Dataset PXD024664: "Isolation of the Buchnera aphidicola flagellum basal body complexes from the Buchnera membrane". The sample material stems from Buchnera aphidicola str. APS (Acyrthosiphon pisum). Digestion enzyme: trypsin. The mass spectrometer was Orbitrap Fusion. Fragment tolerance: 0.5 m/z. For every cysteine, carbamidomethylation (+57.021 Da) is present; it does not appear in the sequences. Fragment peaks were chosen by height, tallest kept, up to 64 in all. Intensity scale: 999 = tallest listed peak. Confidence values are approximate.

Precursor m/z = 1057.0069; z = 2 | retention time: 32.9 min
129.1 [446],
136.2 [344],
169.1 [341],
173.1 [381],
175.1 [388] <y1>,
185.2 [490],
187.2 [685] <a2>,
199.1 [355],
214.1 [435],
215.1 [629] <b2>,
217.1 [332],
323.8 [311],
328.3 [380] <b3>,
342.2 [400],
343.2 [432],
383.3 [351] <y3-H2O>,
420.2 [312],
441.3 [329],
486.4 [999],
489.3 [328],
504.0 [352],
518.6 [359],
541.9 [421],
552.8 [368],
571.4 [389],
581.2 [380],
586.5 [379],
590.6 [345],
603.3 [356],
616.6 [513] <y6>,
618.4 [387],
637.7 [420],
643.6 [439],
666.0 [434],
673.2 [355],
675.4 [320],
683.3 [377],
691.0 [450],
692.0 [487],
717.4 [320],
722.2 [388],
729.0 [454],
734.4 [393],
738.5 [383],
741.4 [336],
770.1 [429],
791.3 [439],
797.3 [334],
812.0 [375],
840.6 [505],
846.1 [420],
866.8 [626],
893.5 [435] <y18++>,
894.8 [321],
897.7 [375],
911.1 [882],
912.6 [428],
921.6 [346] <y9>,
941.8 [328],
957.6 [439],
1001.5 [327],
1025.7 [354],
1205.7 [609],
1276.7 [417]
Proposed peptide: TIIVACDAGM(+15.99)GSSAM(+15.99)GASILR
How sure: 90%
Elemental formula: C85H149N25O31S3
Theoretical neutral mass: 2112.0013 Da
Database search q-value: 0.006
Measured neutral mass: 2111.999 Da
Residues the ladder does not order: T1-I2, V4-S12, S13-M15, G16-L20